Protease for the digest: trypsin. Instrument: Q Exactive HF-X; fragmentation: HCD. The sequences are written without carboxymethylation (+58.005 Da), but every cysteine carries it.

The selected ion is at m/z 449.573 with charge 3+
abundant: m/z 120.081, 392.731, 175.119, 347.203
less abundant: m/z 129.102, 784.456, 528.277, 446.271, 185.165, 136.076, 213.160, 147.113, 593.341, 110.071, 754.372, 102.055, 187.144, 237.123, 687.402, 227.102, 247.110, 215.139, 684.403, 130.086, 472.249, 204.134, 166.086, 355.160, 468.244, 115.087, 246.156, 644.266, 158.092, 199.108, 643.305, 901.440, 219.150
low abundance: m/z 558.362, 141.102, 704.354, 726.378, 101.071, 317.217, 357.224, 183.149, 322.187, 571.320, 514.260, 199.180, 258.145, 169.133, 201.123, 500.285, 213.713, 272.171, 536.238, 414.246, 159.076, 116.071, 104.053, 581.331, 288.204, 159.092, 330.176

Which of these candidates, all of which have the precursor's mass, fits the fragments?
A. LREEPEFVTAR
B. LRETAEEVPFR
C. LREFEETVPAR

A. Totals of matched b and y ions: 8 for A, 4 for B and 3 for C.

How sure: 99%
Fragment matches: imm. E (102.055) | imm. F (120.081) | y1-NH3 (158.092) | y1 (175.119) | y2 (246.156) | y3-NH3 (330.176) | y3 (347.203) | y4 (446.271) | a4 (500.285) | b4 (528.277) | y5 (593.341) | a6 (726.378) | b6 (754.372) | b7 (901.440)